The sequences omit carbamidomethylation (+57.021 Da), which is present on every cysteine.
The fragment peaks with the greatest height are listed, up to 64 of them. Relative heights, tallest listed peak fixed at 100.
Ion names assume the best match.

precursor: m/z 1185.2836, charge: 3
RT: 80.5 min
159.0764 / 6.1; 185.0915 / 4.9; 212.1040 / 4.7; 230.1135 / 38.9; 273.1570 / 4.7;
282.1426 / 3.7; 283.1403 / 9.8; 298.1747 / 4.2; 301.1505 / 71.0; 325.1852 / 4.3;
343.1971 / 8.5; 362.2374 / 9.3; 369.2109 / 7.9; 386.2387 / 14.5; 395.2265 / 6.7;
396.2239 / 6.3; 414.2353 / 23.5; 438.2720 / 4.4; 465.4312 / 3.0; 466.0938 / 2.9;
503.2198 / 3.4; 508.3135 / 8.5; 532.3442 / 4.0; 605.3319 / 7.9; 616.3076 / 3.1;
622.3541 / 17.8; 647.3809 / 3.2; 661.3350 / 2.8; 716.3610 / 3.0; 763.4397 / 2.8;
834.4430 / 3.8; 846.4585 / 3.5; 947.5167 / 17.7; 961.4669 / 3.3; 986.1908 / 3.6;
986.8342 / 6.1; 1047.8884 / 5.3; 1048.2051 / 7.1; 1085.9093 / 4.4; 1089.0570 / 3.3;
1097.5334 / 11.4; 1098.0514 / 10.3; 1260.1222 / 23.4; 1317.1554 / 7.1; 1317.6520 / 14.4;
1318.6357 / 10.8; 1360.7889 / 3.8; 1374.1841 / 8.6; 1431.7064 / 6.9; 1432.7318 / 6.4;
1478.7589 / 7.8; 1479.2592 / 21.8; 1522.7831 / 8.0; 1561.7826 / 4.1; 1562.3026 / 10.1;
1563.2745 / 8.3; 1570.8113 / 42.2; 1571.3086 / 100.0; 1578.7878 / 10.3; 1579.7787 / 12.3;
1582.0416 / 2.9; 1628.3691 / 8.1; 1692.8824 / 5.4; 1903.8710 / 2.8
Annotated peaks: y_3+ (362.2374) | y_5+ (532.3442) | y_6+ (647.3809) | y_11+ (1318.6357) | y_12+ (1431.7064) | y_12++ (716.3610) | y_13+ (1578.7878) | y_18++ (1097.5334) | y_21++ (1260.1222) | y_22++ (1317.1554) | y_25++ (1478.7589) | y_27++ (1570.8113) | b_2+ (159.0764) | b_3+ (230.1135) | b_4+ (301.1505) | b_5+ (414.2353) | y_13-NH3+ (1561.7826) | y_18-NH3++ (1089.0570) | y_27-NH3++ (1562.3026) | b_3-H2O+ (212.1040) | b_4-H2O+ (283.1403) | b_5-H2O+ (396.2239) | a_4+ (273.1570) | a_5+ (386.2387) | PS internal (185.0915) | PSP internal (282.1426) | LPS internal (298.1747) | LNP internal (325.1852) | ALPS internal (369.2109) | LPSP internal (395.2265) | PILN internal (438.2720) | PSPIL internal (508.3135) | PYNQL internal (616.3076) | PSPILN internal (622.3541) | y_22++ 13C (1317.6520) | y_25++ 13C (1479.2592) | y_27++ 13C (1571.3086) | y_13+ 13C (1579.7787)
Peptide: SAAALPSPILNPDIPYNQLFINNEWQDAVSKK [very likely, 90%]
Molecular formula: C162H249N41O49; Share of listed intensity explained: 78%; Source protein: Aldehyde dehydrogenase X, mitochondrial (ALDH1B1, P30837); Species: Homo sapiens

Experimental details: Sample source (organism): Homo sapiens. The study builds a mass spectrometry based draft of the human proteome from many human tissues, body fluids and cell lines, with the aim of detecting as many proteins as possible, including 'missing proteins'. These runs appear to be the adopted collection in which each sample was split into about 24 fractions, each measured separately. Which fragmentation method? HCD.